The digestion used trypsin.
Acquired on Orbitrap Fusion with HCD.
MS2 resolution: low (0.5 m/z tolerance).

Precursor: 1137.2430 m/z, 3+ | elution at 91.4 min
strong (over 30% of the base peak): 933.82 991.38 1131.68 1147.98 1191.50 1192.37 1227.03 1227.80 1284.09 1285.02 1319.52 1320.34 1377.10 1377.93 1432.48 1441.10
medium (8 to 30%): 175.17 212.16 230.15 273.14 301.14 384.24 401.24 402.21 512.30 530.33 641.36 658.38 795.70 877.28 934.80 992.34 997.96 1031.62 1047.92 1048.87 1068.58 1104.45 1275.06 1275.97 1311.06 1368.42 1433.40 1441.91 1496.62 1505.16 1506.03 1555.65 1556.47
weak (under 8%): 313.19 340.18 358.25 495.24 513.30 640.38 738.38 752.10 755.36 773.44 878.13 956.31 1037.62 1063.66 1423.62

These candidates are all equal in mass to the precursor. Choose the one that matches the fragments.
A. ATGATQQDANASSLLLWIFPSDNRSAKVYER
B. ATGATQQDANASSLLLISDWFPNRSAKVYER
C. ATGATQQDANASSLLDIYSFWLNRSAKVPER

The answer is C, ATGATQQDANASSLLDIYSFWLNRSAKVPER. b and y ions matched in the spectrum: 20 for A, 21 for B and 24 for C.

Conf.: 0.99
Matched peaks:
| m/z | ion |
|---|---|
| 175.17 | y1+ |
| 212.16 | b3-H2O+ |
| 230.15 | b3+ |
| 273.14 | a4+ |
| 301.14 | b4+ |
| 384.24 | b5-H2O+ or y3-NH3+ |
| 401.24 | y3+ |
| 512.30 | b6-H2O+ |
| 530.33 | b6+ |
| 640.38 | b7-H2O+ |
| 641.36 | b7-NH3+ |
| 658.38 | b7+ |
| 752.10 | y12++ |
| 755.36 | b8-H2O+ |
| 773.44 | b8+ |
| 795.70 | y13++ |
| 877.28 | y14++ |
| 933.82 | y15++ |
| 991.38 | y16++ |
| 1047.92 | y17++ |
| 1104.45 | y18++ |
| 1131.68 | parent-H2O+++ |
| 1147.98 | y19++ |
| 1191.50 | y20++ |
| 1227.03 | y21++ |
| 1284.09 | y22++ |
| 1319.52 | y23++ |
| 1377.10 | y24++ |
| 1441.10 | y25++ |
| 1505.16 | b28++ or y26++ |
| 1555.65 | y27++ |